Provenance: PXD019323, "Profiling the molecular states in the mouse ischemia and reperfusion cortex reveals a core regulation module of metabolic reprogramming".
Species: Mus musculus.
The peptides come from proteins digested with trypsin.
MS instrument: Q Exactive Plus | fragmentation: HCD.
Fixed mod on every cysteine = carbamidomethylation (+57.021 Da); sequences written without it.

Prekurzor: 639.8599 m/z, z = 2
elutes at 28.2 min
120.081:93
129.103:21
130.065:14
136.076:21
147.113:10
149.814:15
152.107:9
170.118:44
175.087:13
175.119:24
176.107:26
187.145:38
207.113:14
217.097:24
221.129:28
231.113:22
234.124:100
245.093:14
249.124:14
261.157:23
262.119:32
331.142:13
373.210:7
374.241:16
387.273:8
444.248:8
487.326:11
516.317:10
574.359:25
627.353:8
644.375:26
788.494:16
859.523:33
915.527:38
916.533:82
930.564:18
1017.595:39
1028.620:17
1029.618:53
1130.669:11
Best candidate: NFSAAK(+86.04)SLLNK
Match confidence: probable, 90%
Modified residues: hydroxyisobutyrylation on K6 | Molecular formula: C57H95N15O18 | Error: +5.7 ppm | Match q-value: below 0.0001 | Neutral mass: 1277.705 Da | Stretches of unproven order: N1-F2
Fragment assignments: 234.124 (a2); 120.081 (imm. F); 1017.595 (y9); 859.523 (y7); 262.119 (b2); 574.359 (y5); 261.157 (y2); 129.103 (y1-H2O); 930.564 (y8); 788.494 (y6); 374.241 (y3); 245.093 (b2-NH3); 331.142 (b3-H2O); 487.326 (y4); 147.113 (y1); 444.248 (int SAAK(+86.04)); 373.210 (int AK(+86.04)S)